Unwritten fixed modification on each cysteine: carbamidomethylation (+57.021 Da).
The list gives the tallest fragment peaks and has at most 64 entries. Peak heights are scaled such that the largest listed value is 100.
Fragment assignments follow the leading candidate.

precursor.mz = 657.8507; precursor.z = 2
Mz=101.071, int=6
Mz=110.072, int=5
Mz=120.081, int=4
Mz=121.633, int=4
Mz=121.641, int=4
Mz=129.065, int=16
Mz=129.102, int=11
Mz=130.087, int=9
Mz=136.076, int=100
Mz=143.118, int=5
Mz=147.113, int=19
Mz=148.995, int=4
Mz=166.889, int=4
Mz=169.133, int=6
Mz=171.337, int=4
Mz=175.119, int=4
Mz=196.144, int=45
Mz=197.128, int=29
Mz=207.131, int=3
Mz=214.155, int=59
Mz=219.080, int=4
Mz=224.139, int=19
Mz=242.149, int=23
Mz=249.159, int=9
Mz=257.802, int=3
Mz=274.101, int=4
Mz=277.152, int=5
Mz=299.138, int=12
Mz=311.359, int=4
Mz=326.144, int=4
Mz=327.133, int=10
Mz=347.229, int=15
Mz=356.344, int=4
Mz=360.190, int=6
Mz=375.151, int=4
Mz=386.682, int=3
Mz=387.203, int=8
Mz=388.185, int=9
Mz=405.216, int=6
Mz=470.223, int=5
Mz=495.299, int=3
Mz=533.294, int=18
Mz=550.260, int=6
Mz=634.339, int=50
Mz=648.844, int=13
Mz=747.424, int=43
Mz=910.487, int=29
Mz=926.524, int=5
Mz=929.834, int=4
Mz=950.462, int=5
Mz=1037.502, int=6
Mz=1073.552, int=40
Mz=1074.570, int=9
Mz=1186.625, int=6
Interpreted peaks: 147.113 (y1+ +K), 347.229 (y3+ +SI), 533.294 (y5+ +GE), 634.339 (y6+ +T), 747.424 (y7+ +I), 910.487 (y8+ +Y), 1073.552 (y9+ +Y), 1186.625 (y10+ +I), 242.149 (b2+ +QI), 405.216 (b3+ +Y), 129.102 (y1-H2O+), 130.087 (y1-NH3+), 224.139 (b2-H2O+), 387.203 (b3-H2O+), 388.185 (b3-NH3+), 550.260 (b4-H2O+), 950.462 (b8-H2O+), 1037.502 (b9-H2O+), 101.071 (a1+), 214.155 (a2+), 648.844 (precursor-H2O++), 249.159 (int. IY-CO), 274.101 (int. GES), 277.152 (int. IY), 299.138 (int. YY-CO), 327.133 (int. YY), 375.151 (int. TGES), 136.076 (imm. Y)
Plausible peptides:
* QIYYITGESIK (99%)
Modifications: none
Elemental formula: C61H95N13O19
Calculated mass: 1313.6867 Da
Precursor mass error: +0.1 ppm
Share of listed intensity explained: 74%
Protein match: Histidine kinase/HSP90-like ATPase domain-containing protein (ASPBRDRAFT_131464, A0A1L9UCE4)
Protein positions: 464-474
Species: Aspergillus brasiliensis
Neutral mass: 1313.687 Da

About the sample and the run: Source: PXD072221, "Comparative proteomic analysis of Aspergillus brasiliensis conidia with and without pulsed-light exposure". Sample from Aspergillus brasiliensis CBS 101740. Experimental condition: strain: CBS 101740; material: conidia; treatment: pulsed light; dose: 1.24 J/cm2. Enzyme: trypsin. MS/MS acquired on Q Exactive HF.